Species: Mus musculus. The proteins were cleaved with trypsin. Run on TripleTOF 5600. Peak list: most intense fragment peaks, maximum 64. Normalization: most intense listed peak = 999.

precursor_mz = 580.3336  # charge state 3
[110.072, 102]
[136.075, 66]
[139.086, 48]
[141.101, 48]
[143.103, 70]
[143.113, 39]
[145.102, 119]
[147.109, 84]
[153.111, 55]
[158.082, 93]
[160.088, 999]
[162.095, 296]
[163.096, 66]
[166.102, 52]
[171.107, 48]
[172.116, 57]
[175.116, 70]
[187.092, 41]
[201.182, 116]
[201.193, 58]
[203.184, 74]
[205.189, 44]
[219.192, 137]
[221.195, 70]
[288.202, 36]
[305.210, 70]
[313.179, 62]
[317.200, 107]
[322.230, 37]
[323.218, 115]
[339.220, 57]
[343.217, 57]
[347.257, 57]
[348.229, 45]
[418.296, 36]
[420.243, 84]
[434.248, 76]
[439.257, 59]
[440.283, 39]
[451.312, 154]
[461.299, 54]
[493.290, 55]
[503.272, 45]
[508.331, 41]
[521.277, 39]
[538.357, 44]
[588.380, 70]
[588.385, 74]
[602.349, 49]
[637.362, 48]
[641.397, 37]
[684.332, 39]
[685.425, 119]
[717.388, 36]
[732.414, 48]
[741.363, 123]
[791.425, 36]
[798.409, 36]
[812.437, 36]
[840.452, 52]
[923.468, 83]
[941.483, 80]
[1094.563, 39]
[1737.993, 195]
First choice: [+304.2054]-ESYGVTLPHK[+304.2054]
Posterior probability: 0.99
Competing matches: none found
Formula: C65[13C]14H127N19[15N]2O22
Precursor error: -4.9 ppm
Explained intensity: 23%
Bonds covered: 8 of 9
Species: Mus musculus
Precursor neutral mass: 1737.979 Da
Order not fixed by the main ion series: Y3-G4
What each peak is:
451.312,y1
588.380,y2
685.425,y3
343.217,y3 2+
434.248,b1
521.277,b2
741.363,b4
840.452,b5
941.483,b6
503.272,b2-H2O
923.468,b6-H2O
493.290,a2
812.437,a5
110.072,imm. H
136.075,imm. Y
305.210,cleaved tag